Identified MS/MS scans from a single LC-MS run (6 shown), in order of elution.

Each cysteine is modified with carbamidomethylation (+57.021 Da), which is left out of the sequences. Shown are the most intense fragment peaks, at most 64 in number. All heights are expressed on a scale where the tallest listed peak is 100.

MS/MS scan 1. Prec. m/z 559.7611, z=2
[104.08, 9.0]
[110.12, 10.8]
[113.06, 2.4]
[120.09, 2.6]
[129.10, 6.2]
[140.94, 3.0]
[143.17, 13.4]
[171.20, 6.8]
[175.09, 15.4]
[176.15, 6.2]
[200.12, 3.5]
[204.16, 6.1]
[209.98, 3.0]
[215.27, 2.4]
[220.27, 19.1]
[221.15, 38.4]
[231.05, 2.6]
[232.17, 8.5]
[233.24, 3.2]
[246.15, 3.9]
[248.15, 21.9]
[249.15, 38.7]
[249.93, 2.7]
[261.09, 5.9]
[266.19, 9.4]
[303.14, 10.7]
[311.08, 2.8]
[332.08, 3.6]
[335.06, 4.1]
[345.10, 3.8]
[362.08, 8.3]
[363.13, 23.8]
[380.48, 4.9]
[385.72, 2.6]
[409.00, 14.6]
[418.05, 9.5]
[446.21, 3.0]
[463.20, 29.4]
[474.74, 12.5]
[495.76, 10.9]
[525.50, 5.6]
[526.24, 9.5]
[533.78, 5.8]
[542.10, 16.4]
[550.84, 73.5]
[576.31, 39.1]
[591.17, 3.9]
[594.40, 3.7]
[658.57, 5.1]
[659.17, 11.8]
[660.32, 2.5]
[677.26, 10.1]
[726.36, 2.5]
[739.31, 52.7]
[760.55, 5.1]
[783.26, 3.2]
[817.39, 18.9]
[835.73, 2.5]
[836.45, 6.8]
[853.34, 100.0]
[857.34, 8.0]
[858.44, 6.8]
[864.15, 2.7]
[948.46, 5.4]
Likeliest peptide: QHNYLCAGR (confidence 0.99)
Explained peaks:
[104.08, 9.0] "n/a"
[110.12, 10.8] "imm(H)"
[113.06, 2.4] "n/a"
[120.09, 2.6] "n/a"
[129.10, 6.2] "n/a"
[140.94, 3.0] "n/a"
[143.17, 13.4] "n/a"
[171.20, 6.8] "n/a"
[175.09, 15.4] "y1"
[176.15, 6.2] "n/a"
[200.12, 3.5] "n/a"
[204.16, 6.1] "n/a"
[209.98, 3.0] "n/a"
[215.27, 2.4] "n/a"
[220.27, 19.1] "n/a"
[221.15, 38.4] "n/a"
[231.05, 2.6] "n/a"
[232.17, 8.5] "y2"
[233.24, 3.2] "n/a"
[246.15, 3.9] "n/a"
[248.15, 21.9] "b2-H2O"
[249.15, 38.7] "b2-NH3"
[249.93, 2.7] "n/a"
[261.09, 5.9] "n/a"
[266.19, 9.4] "b2"
[303.14, 10.7] "y3"
[311.08, 2.8] "n/a"
[332.08, 3.6] "n/a"
[335.06, 4.1] "n/a"
[345.10, 3.8] "n/a"
[362.08, 8.3] "b3-H2O"
[363.13, 23.8] "b3-NH3"
[380.48, 4.9] "n/a"
[385.72, 2.6] "n/a"
[409.00, 14.6] "n/a"
[418.05, 9.5] "n/a"
[446.21, 3.0] "y4-NH3"
[463.20, 29.4] "y4"
[474.74, 12.5] "n/a"
[495.76, 10.9] "y8++"
[525.50, 5.6] "n/a"
[526.24, 9.5] "b4-NH3"
[533.78, 5.8] "n/a"
[542.10, 16.4] "n/a"
[550.84, 73.5] "precursor-H2O++"
[576.31, 39.1] "y5"
[591.17, 3.9] "n/a"
[594.40, 3.7] "n/a"
[658.57, 5.1] "n/a"
[659.17, 11.8] "n/a"
[660.32, 2.5] "n/a"
[677.26, 10.1] "n/a"
[726.36, 2.5] "n/a"
[739.31, 52.7] "y6"
[760.55, 5.1] "n/a"
[783.26, 3.2] "n/a"
[817.39, 18.9] "n/a"
[835.73, 2.5] "n/a"
[836.45, 6.8] "n/a"
[853.34, 100.0] "y7"
[857.34, 8.0] "n/a"
[858.44, 6.8] "n/a"
[864.15, 2.7] "n/a"
[948.46, 5.4] "n/a"

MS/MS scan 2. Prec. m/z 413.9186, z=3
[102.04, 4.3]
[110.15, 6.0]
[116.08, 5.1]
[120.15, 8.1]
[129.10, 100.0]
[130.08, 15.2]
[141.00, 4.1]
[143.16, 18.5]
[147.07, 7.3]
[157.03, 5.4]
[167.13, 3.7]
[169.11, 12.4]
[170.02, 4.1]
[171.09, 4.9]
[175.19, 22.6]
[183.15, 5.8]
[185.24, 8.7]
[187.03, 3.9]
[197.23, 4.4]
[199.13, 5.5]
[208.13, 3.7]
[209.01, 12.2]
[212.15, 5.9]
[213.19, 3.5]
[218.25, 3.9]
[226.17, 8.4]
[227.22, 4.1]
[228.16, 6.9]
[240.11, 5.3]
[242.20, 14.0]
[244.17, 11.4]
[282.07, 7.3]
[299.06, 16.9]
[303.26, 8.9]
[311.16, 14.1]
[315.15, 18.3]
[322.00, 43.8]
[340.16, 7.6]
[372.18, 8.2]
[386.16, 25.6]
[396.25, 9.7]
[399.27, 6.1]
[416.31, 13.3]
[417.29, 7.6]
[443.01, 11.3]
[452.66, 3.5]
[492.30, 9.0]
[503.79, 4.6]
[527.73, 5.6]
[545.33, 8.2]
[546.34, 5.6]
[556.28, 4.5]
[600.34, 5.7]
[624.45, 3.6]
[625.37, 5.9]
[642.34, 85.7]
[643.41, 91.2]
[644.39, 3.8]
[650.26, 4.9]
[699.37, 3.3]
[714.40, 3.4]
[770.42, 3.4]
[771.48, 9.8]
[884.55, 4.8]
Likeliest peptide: EGAVLKPELKR (confidence 0.99)
Explained peaks:
[102.04, 4.3] "a1"
[110.15, 6.0] "n/a"
[116.08, 5.1] "n/a"
[120.15, 8.1] "n/a"
[129.10, 100.0] "n/a"
[130.08, 15.2] "n/a"
[141.00, 4.1] "n/a"
[143.16, 18.5] "n/a"
[147.07, 7.3] "n/a"
[157.03, 5.4] "n/a"
[167.13, 3.7] "n/a"
[169.11, 12.4] "b2-H2O"
[170.02, 4.1] "n/a"
[171.09, 4.9] "n/a"
[175.19, 22.6] "y1"
[183.15, 5.8] "n/a"
[185.24, 8.7] "n/a"
[187.03, 3.9] "b2"
[197.23, 4.4] "n/a"
[199.13, 5.5] "n/a"
[208.13, 3.7] "n/a"
[209.01, 12.2] "n/a"
[212.15, 5.9] "n/a"
[213.19, 3.5] "n/a"
[218.25, 3.9] "n/a"
[226.17, 8.4] "n/a"
[227.22, 4.1] "n/a"
[228.16, 6.9] "n/a"
[240.11, 5.3] "b3-H2O"
[242.20, 14.0] "n/a"
[244.17, 11.4] "n/a"
[282.07, 7.3] "n/a"
[299.06, 16.9] "n/a"
[303.26, 8.9] "y2"
[311.16, 14.1] "n/a"
[315.15, 18.3] "n/a"
[322.00, 43.8] "y5++"
[340.16, 7.6] "n/a"
[372.18, 8.2] "n/a"
[386.16, 25.6] "y6++"
[396.25, 9.7] "n/a"
[399.27, 6.1] "y3-NH3"
[416.31, 13.3] "y3"
[417.29, 7.6] "n/a"
[443.01, 11.3] "n/a"
[452.66, 3.5] "n/a"
[492.30, 9.0] "y8++"
[503.79, 4.6] "n/a"
[527.73, 5.6] "n/a"
[545.33, 8.2] "y4"
[546.34, 5.6] "n/a"
[556.28, 4.5] "n/a"
[600.34, 5.7] "n/a"
[624.45, 3.6] "n/a"
[625.37, 5.9] "y5-NH3"
[642.34, 85.7] "y5"
[643.41, 91.2] "n/a"
[644.39, 3.8] "n/a"
[650.26, 4.9] "n/a"
[699.37, 3.3] "n/a"
[714.40, 3.4] "n/a"
[770.42, 3.4] "y6"
[771.48, 9.8] "n/a"
[884.55, 4.8] "n/a"

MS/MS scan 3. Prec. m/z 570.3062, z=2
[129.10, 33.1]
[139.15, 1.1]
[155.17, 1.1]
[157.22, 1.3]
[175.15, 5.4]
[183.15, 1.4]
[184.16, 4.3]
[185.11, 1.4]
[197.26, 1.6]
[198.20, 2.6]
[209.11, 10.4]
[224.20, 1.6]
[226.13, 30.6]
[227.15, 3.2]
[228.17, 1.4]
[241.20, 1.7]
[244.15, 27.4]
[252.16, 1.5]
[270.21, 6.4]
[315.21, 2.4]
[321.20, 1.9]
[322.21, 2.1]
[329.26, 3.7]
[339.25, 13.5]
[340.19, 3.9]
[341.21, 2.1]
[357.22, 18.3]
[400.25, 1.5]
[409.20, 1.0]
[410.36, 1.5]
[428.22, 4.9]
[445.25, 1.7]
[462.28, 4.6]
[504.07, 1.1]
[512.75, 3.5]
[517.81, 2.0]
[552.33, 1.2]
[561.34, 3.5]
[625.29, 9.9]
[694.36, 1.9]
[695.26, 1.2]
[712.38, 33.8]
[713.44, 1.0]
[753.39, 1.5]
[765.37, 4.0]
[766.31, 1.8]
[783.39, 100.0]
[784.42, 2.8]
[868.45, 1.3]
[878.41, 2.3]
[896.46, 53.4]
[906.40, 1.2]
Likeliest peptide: DKIASYSSLR (confidence 0.99)
Explained peaks:
[129.10, 33.1] "n/a"
[139.15, 1.1] "n/a"
[155.17, 1.1] "n/a"
[157.22, 1.3] "n/a"
[175.15, 5.4] "y1"
[183.15, 1.4] "n/a"
[184.16, 4.3] "n/a"
[185.11, 1.4] "n/a"
[197.26, 1.6] "n/a"
[198.20, 2.6] "n/a"
[209.11, 10.4] "n/a"
[224.20, 1.6] "n/a"
[226.13, 30.6] "b2-H2O"
[227.15, 3.2] "n/a"
[228.17, 1.4] "n/a"
[241.20, 1.7] "n/a"
[244.15, 27.4] "b2"
[252.16, 1.5] "n/a"
[270.21, 6.4] "y2-H2O"
[315.21, 2.4] "n/a"
[321.20, 1.9] "n/a"
[322.21, 2.1] "n/a"
[329.26, 3.7] "a3"
[339.25, 13.5] "b3-H2O"
[340.19, 3.9] "n/a"
[341.21, 2.1] "n/a"
[357.22, 18.3] "b3"
[400.25, 1.5] "n/a"
[409.20, 1.0] "n/a"
[410.36, 1.5] "n/a"
[428.22, 4.9] "b4"
[445.25, 1.7] "n/a"
[462.28, 4.6] "y4"
[504.07, 1.1] "n/a"
[512.75, 3.5] "y9++"
[517.81, 2.0] "n/a"
[552.33, 1.2] "n/a"
[561.34, 3.5] "precursor-H2O++"
[625.29, 9.9] "y5"
[694.36, 1.9] "n/a"
[695.26, 1.2] "n/a"
[712.38, 33.8] "y6"
[713.44, 1.0] "y6 iso1"
[753.39, 1.5] "n/a"
[765.37, 4.0] "n/a"
[766.31, 1.8] "n/a"
[783.39, 100.0] "y7"
[784.42, 2.8] "y7 iso1"
[868.45, 1.3] "n/a"
[878.41, 2.3] "y8-H2O"
[896.46, 53.4] "y8"
[906.40, 1.2] "n/a"

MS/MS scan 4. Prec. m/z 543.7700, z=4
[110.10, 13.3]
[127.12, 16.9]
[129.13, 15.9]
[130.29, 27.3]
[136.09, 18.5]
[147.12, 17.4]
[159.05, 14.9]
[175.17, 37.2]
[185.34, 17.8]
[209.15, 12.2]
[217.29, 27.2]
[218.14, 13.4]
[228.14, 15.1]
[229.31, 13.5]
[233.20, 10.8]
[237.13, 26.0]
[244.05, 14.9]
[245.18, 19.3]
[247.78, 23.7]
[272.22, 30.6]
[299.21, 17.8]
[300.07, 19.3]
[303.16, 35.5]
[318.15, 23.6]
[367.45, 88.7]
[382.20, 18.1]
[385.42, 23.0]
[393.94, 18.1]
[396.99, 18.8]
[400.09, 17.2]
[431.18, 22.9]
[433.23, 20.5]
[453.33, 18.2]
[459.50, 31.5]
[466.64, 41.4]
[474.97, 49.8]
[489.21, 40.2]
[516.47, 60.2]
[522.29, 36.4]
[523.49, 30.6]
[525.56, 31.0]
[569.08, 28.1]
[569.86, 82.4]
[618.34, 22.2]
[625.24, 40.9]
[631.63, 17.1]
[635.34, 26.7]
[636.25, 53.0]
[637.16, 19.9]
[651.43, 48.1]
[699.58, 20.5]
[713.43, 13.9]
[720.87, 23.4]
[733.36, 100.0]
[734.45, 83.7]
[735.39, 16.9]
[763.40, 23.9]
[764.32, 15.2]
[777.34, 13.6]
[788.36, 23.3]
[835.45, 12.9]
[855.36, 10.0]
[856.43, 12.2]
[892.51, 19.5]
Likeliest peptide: DRLHLQGQTM(ox)QDPFGEKR (confidence 0.99)
Explained peaks:
[110.10, 13.3] "imm(H)"
[127.12, 16.9] "n/a"
[129.13, 15.9] "n/a"
[130.29, 27.3] "n/a"
[136.09, 18.5] "n/a"
[147.12, 17.4] "n/a"
[159.05, 14.9] "n/a"
[175.17, 37.2] "y1"
[185.34, 17.8] "n/a"
[209.15, 12.2] "n/a"
[217.29, 27.2] "n/a"
[218.14, 13.4] "n/a"
[228.14, 15.1] "n/a"
[229.31, 13.5] "n/a"
[233.20, 10.8] "n/a"
[237.13, 26.0] "n/a"
[244.05, 14.9] "a2"
[245.18, 19.3] "n/a"
[247.78, 23.7] "n/a"
[272.22, 30.6] "b2"
[299.21, 17.8] "n/a"
[300.07, 19.3] "n/a"
[303.16, 35.5] "y2"
[318.15, 23.6] "b5++"
[367.45, 88.7] "y6++"
[382.20, 18.1] "b6++"
[385.42, 23.0] "n/a"
[393.94, 18.1] "n/a"
[396.99, 18.8] "n/a"
[400.09, 17.2] "n/a"
[431.18, 22.9] "n/a"
[433.23, 20.5] "n/a"
[453.33, 18.2] "n/a"
[459.50, 31.5] "n/a"
[466.64, 41.4] "n/a"
[474.97, 49.8] "b8++"
[489.21, 40.2] "y4"
[516.47, 60.2] "n/a"
[522.29, 36.4] "b4"
[523.49, 30.6] "n/a"
[525.56, 31.0] "b9++"
[569.08, 28.1] "n/a"
[569.86, 82.4] "n/a"
[618.34, 22.2] "b5-NH3 or y5-H2O"
[625.24, 40.9] "n/a"
[631.63, 17.1] "n/a"
[635.34, 26.7] "b5"
[636.25, 53.0] "y5"
[637.16, 19.9] "y5 iso1"
[651.43, 48.1] "n/a"
[699.58, 20.5] "n/a"
[713.43, 13.9] "n/a"
[720.87, 23.4] "n/a"
[733.36, 100.0] "y6"
[734.45, 83.7] "n/a"
[735.39, 16.9] "n/a"
[763.40, 23.9] "b6"
[764.32, 15.2] "b6 iso1"
[777.34, 13.6] "n/a"
[788.36, 23.3] "n/a"
[835.45, 12.9] "n/a"
[855.36, 10.0] "n/a"
[856.43, 12.2] "n/a"
[892.51, 19.5] "n/a"

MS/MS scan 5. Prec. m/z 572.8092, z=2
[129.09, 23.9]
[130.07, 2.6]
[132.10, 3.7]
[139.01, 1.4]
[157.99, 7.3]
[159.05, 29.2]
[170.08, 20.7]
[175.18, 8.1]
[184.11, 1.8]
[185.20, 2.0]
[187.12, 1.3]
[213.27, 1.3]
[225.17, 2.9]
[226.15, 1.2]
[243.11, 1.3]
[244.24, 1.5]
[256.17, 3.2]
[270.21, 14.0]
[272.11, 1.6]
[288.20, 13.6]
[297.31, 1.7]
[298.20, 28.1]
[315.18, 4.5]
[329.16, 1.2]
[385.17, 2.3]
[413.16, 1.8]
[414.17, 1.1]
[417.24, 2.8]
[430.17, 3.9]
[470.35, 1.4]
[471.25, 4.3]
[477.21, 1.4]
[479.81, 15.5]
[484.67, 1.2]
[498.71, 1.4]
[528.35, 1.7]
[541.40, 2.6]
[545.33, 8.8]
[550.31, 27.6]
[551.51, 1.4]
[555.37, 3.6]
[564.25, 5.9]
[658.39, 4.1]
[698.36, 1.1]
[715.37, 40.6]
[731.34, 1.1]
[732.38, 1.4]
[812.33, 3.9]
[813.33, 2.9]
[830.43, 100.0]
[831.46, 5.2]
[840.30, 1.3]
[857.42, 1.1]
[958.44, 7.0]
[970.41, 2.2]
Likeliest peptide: WKDGLQELR (confidence 0.99)
Explained peaks:
[129.09, 23.9] "n/a"
[130.07, 2.6] "n/a"
[132.10, 3.7] "n/a"
[139.01, 1.4] "n/a"
[157.99, 7.3] "n/a"
[159.05, 29.2] "n/a"
[170.08, 20.7] "n/a"
[175.18, 8.1] "y1"
[184.11, 1.8] "n/a"
[185.20, 2.0] "n/a"
[187.12, 1.3] "n/a"
[213.27, 1.3] "n/a"
[225.17, 2.9] "n/a"
[226.15, 1.2] "n/a"
[243.11, 1.3] "n/a"
[244.24, 1.5] "n/a"
[256.17, 3.2] "n/a"
[270.21, 14.0] "y2-H2O"
[272.11, 1.6] "n/a"
[288.20, 13.6] "y2"
[297.31, 1.7] "n/a"
[298.20, 28.1] "b2-NH3"
[315.18, 4.5] "b2"
[329.16, 1.2] "n/a"
[385.17, 2.3] "n/a"
[413.16, 1.8] "n/a"
[414.17, 1.1] "n/a"
[417.24, 2.8] "y3"
[430.17, 3.9] "b3"
[470.35, 1.4] "n/a"
[471.25, 4.3] "n/a"
[477.21, 1.4] "n/a"
[479.81, 15.5] "y8++"
[484.67, 1.2] "n/a"
[498.71, 1.4] "n/a"
[528.35, 1.7] "n/a"
[541.40, 2.6] "n/a"
[545.33, 8.8] "y4"
[550.31, 27.6] "n/a"
[551.51, 1.4] "n/a"
[555.37, 3.6] "n/a"
[564.25, 5.9] "n/a"
[658.39, 4.1] "y5"
[698.36, 1.1] "n/a"
[715.37, 40.6] "y6"
[731.34, 1.1] "n/a"
[732.38, 1.4] "n/a"
[812.33, 3.9] "y7-H2O"
[813.33, 2.9] "n/a"
[830.43, 100.0] "y7"
[831.46, 5.2] "y7 iso1"
[840.30, 1.3] "n/a"
[857.42, 1.1] "b7"
[958.44, 7.0] "y8"
[970.41, 2.2] "b8"

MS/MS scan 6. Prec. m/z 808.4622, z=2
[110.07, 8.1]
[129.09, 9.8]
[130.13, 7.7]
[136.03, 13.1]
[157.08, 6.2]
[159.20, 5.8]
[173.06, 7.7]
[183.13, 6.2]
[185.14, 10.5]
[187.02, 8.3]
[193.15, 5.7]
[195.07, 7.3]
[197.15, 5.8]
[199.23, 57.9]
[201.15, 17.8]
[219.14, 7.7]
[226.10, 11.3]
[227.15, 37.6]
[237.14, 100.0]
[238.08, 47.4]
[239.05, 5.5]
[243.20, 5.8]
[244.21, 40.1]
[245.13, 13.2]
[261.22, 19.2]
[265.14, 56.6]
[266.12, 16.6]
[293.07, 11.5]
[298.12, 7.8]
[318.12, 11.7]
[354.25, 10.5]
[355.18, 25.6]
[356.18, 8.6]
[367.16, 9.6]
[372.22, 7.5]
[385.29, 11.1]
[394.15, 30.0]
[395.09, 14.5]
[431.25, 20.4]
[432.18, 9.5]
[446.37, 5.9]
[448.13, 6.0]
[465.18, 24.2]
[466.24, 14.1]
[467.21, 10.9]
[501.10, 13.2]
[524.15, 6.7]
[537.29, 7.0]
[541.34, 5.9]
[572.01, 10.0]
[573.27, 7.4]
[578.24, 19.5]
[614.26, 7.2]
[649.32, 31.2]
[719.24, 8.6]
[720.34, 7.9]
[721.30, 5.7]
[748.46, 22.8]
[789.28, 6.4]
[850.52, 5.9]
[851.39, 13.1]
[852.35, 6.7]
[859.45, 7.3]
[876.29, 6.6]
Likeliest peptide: IIASLNQQVAFGINK (confidence 0.99)
Explained peaks:
[110.07, 8.1] "n/a"
[129.09, 9.8] "y1-H2O"
[130.13, 7.7] "n/a"
[136.03, 13.1] "n/a"
[157.08, 6.2] "n/a"
[159.20, 5.8] "n/a"
[173.06, 7.7] "n/a"
[183.13, 6.2] "n/a"
[185.14, 10.5] "n/a"
[187.02, 8.3] "n/a"
[193.15, 5.7] "n/a"
[195.07, 7.3] "n/a"
[197.15, 5.8] "n/a"
[199.23, 57.9] "a2"
[201.15, 17.8] "n/a"
[219.14, 7.7] "n/a"
[226.10, 11.3] "n/a"
[227.15, 37.6] "b2"
[237.14, 100.0] "n/a"
[238.08, 47.4] "n/a"
[239.05, 5.5] "n/a"
[243.20, 5.8] "y2-H2O"
[244.21, 40.1] "n/a"
[245.13, 13.2] "n/a"
[261.22, 19.2] "y2"
[265.14, 56.6] "n/a"
[266.12, 16.6] "n/a"
[293.07, 11.5] "n/a"
[298.12, 7.8] "b3"
[318.12, 11.7] "n/a"
[354.25, 10.5] "n/a"
[355.18, 25.6] "n/a"
[356.18, 8.6] "n/a"
[367.16, 9.6] "b4-H2O"
[372.22, 7.5] "n/a"
[385.29, 11.1] "b4"
[394.15, 30.0] "n/a"
[395.09, 14.5] "n/a"
[431.25, 20.4] "y4"
[432.18, 9.5] "n/a"
[446.37, 5.9] "n/a"
[448.13, 6.0] "n/a"
[465.18, 24.2] "n/a"
[466.24, 14.1] "n/a"
[467.21, 10.9] "n/a"
[501.10, 13.2] "n/a"
[524.15, 6.7] "n/a"
[537.29, 7.0] "n/a"
[541.34, 5.9] "n/a"
[572.01, 10.0] "n/a"
[573.27, 7.4] "n/a"
[578.24, 19.5] "y5"
[614.26, 7.2] "n/a"
[649.32, 31.2] "y6"
[719.24, 8.6] "n/a"
[720.34, 7.9] "n/a"
[721.30, 5.7] "n/a"
[748.46, 22.8] "y7"
[789.28, 6.4] "n/a"
[850.52, 5.9] "b8-H2O"
[851.39, 13.1] "b8-NH3"
[852.35, 6.7] "b8-NH3 iso1"
[859.45, 7.3] "y8-NH3"
[876.29, 6.6] "n/a"

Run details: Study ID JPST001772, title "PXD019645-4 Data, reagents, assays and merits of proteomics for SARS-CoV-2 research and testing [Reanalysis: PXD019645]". Digest: trypsin. For these measurements the instrument was Orbitrap Fusion Lumos. The fragment scans are low resolution (about ±0.5 m/z).